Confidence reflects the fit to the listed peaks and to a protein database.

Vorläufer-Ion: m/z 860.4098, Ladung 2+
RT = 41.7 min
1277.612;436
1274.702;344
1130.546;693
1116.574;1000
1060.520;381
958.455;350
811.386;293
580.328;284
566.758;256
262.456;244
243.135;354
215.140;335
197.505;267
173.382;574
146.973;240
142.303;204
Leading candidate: ELEAFATFGSELDKY
Est. probability: 0.90
Other possibilities: none close
Modifications: none
Molecular formula: C79H114N16O27
Error: +0.6 ppm
Intensity explained: 39%
Cleavages seen: 5 of 14
Precursor neutral mass: 1718.805 Da
Specificity: one end was not made by the enzyme
Residues whose order the peaks leave open: E1-L2, E3-A4, A6-T7, G9-Y15
Peak assignments:
215.140	a2
243.135	b2
811.386	y7
958.455	y8
1130.546	y10
1277.612	y11

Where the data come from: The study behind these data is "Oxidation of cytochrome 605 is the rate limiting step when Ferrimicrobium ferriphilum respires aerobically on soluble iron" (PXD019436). Sample species: Ferrimicrobium acidiphilum DSM 19497. Experimental condition: strain: DSM 19497; material: cells. Proteins were digested with trypsin. Tandem mass spectra were obtained on Orbitrap Fusion by means of HCD fragmentation.